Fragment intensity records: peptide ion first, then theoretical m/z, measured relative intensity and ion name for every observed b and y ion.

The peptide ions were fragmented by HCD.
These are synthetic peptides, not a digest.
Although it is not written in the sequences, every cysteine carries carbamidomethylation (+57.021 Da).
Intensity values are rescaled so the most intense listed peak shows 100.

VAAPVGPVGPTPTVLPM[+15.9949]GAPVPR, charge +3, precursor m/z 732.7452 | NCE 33
171.11	53	b2
175.12	34	y1
186.12	5	y3++
242.15	36	b3
272.17	14	y2
339.20	15	b4
438.27	19	b5
468.29	66	y4
495.29	26	b6
539.33	15	y5
592.35	6	b7
596.35	100	y6
691.41	29	b8
748.44	28	b9
929.52	5	y19++
946.54	50	b11
1144.64	57	b13
1243.70	30	b14
1356.79	15	b15

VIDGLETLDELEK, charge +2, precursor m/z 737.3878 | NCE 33
147.11	25	y1
213.16	29	b2
276.16	15	y2
328.19	10	b3
385.21	19	b4
389.24	21	y3
498.29	2	b5
518.28	17	y4
633.31	23	y5
728.38	2	b7
746.39	15	y6
847.44	36	y7
976.48	49	y8
1089.57	13	y9
1146.59	33	y10
1261.62	100	y11
1374.70	6	y12

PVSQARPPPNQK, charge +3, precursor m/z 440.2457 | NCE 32
147.11	18	y1
195.11	1	y3++
197.13	24	b2
275.17	5	y2
284.16	4	b3
320.18	9	b6++
340.69	1	y6++
368.71	11	b7++
389.21	1	y3
412.22	1	b4
417.24	8	b8++
418.74	1	y7++
454.26	3	y8++
465.76	1	b9++
483.26	1	b5
486.27	5	y4
518.29	3	y9++
522.78	8	b10++
561.80	100	y10++
583.32	3	y5
611.34	42	y11++
639.36	6	b6
680.37	21	y6
736.41	1	b7
833.46	1	b8
836.47	1	y7
907.51	3	y8
1035.57	1	y9
1044.56	2	b10
1122.60	1	y10